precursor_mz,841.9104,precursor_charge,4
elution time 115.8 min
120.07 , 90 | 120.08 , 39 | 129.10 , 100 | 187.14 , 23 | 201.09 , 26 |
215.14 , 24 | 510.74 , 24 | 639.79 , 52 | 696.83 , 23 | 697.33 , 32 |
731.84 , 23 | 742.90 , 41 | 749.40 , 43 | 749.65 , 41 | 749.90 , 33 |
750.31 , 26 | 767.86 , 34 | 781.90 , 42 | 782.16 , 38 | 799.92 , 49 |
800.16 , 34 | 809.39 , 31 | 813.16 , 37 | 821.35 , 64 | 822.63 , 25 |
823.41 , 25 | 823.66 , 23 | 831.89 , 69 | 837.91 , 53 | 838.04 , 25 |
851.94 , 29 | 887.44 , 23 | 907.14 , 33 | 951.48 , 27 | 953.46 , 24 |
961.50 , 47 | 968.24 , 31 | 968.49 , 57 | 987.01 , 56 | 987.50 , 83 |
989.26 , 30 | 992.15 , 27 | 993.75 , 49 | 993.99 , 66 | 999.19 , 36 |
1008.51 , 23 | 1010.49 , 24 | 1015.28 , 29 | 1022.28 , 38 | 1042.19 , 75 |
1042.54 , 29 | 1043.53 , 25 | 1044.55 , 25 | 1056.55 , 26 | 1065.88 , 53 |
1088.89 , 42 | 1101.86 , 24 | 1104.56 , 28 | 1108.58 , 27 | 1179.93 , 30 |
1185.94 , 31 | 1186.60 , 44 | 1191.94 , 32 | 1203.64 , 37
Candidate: DYRDAEAKAEEIAAEIEN[Deamidated]AASSKARIELENG, very low; alternatively DYRDAEAKAEEIAAEIENAASSKARIELENG with an M+1 precursor, very low; alternatively DYRDAEAKAEEIAAEIENAASSKARIELEN[Deamidated]G, very low
Source protein: Ataxin-2-like protein (LOC113495904, A0A7E5VQT9)
Position in protein: 214-244
Observed mass: 3363.612 Da
Fragment matches (top candidate):
120.07 , 90 <none> | 120.08 , 39 <none> | 129.10 , 100 <none> | 187.14 , 23 <none> | 201.09 , 26 <none> |
215.14 , 24 <none> | 510.74 , 24 <b9^2+> | 639.79 , 52 <b11^2+> | 696.83 , 23 <none> | 697.33 , 32 <none> |
731.84 , 23 <b13^2+> | 742.90 , 41 <none> | 749.40 , 43 <none> | 749.65 , 41 <none> | 749.90 , 33 <none> |
750.31 , 26 <b6> | 767.86 , 34 <none> | 781.90 , 42 <none> | 782.16 , 38 <none> | 799.92 , 49 <none> |
800.16 , 34 <none> | 809.39 , 31 <none> | 813.16 , 37 <y30^4+> | 821.35 , 64 <b7> | 822.63 , 25 <none> |
823.41 , 25 <none> | 823.66 , 23 <none> | 831.89 , 69 <b15^2+> | 837.91 , 53 <none> | 838.04 , 25 <none> |
851.94 , 29 <y16^2+> | 887.44 , 23 <none> | 907.14 , 33 <none> | 951.48 , 27 <none> | 953.46 , 24 <none> |
961.50 , 47 <none> | 968.24 , 31 <none> | 968.49 , 57 <none> | 987.01 , 56 <none> | 987.50 , 83 <y19^2+> |
989.26 , 30 <none> | 992.15 , 27 <none> | 993.75 , 49 <none> | 993.99 , 66 <none> | 999.19 , 36 <none> |
1008.51 , 23 <none> | 1010.49 , 24 <none> | 1015.28 , 29 <none> | 1022.28 , 38 <none> | 1042.19 , 75 <none> |
1042.54 , 29 <none> | 1043.53 , 25 <none> | 1044.55 , 25 <none> | 1056.55 , 26 <none> | 1065.88 , 53 <none> |
1088.89 , 42 <none> | 1101.86 , 24 <none> | 1104.56 , 28 <none> | 1108.58 , 27 <y21^2+> | 1179.93 , 30 <none> |
1185.94 , 31 <none> | 1186.60 , 44 <y11-NH3> | 1191.94 , 32 <none> | 1203.64 , 37 <y11>

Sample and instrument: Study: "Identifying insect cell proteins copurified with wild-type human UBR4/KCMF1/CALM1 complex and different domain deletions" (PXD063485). Origin (species): Trichoplusia ni. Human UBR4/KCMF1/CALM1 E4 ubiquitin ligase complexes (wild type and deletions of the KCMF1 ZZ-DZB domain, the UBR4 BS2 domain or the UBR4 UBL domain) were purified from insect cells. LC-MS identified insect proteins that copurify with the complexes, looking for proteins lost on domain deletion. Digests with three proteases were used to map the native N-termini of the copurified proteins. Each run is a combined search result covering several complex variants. The sample: strain: High Five cells; material: purified recombinant human UBR4/KCMF1/CALM1 complex with copurified insect proteins; extract: HisTrap affinity and size-exclusion purification. The protein sample was treated with Asp-N for digestion. Acquisition: HCD on Orbitrap Exploris 480.